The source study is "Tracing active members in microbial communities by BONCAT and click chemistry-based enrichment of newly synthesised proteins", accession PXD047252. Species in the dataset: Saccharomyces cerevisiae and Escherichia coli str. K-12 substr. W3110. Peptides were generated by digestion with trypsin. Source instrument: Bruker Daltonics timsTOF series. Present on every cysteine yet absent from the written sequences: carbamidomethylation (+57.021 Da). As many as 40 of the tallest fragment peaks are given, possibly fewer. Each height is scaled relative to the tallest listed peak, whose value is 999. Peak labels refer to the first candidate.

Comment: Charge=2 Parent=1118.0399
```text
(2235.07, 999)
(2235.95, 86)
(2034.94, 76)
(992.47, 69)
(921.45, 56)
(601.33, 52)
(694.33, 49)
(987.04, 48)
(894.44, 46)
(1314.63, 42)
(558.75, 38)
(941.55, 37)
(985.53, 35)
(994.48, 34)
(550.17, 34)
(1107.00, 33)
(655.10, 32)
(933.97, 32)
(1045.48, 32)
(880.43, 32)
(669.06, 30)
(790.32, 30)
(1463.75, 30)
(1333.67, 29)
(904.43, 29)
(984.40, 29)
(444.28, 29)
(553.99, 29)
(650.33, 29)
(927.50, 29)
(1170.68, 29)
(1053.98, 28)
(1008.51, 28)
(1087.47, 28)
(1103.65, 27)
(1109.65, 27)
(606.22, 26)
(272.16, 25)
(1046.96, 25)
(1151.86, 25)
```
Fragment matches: y8 at 921.45, y9 at 992.47, y12 at 1333.67, y19 at 2034.94, b6 at 601.33, b13 at 1314.63, y8-NH3 at 904.43, precursor at 2235.07
Best hit: ISTGIEDGEDLIADLENGFRA
P(correct): 0.85
Modified residues: none
Chemical formula: C95H151N25O37
Precursor mass error: -2.2 ppm
Explained intensity: 56%
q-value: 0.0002
Precursor neutral mass: 2234.065 Da
Cleavage: one end was not made by the enzyme
Order taken from the database: I1-S2, T3-E6, D7-E9, D10-I12, D14-A21